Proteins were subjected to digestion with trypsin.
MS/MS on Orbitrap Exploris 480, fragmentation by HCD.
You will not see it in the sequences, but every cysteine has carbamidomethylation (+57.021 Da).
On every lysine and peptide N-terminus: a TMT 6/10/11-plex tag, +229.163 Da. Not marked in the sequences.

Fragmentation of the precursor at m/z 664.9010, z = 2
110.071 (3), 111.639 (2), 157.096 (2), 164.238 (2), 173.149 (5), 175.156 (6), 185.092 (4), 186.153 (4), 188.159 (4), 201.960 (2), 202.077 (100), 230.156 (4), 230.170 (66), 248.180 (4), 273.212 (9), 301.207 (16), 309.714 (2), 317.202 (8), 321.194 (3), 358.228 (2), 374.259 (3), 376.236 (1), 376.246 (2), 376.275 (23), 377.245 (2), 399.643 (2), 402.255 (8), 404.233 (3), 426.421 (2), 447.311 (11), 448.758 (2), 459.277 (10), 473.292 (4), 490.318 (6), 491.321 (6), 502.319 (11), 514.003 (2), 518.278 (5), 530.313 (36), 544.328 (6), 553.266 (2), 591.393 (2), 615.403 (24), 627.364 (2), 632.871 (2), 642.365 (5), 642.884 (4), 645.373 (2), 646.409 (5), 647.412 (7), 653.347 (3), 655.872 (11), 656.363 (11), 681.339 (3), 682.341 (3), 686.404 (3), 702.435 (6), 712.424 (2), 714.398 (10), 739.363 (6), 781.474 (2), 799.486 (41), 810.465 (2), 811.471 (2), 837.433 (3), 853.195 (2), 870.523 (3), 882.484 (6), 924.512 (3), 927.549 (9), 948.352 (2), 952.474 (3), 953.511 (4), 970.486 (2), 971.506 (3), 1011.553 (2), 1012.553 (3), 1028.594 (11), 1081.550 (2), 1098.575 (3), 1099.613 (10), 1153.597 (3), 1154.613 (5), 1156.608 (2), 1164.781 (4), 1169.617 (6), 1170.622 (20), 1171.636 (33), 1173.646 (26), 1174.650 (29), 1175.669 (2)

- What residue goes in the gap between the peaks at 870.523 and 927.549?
  The gap is 57.026, which matches glycine (G), residue mass 57.021.

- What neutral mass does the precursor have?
  Evaluating 2 × (m/z − 1.00728) gives 1327.787 Da.

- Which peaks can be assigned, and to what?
  230.170,cleaved tag
273.212,a1
301.207,b1
374.259,a2
376.275,y1
402.255,b2
447.311,y2
459.277,b3
502.319,a4
530.313,b4
615.403,y4
627.364,b5
686.404,a6
702.435,y5
714.398,b6
781.474,y6-H2O
799.486,y6
870.523,y7
882.484,b8
927.549,y8
1028.594,y9

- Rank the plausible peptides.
  1. ATGAPSPAAK | near certain

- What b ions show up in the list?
  b1, b2, b3, b4, b5, b6 and b8.

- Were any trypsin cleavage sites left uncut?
  No missed cleavages.

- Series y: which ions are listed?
  y1, y2, y4, y5, y6, y7, y8 and y9.

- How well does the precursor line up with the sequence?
  Calc. m/z 664.9005, error +0.7 ppm.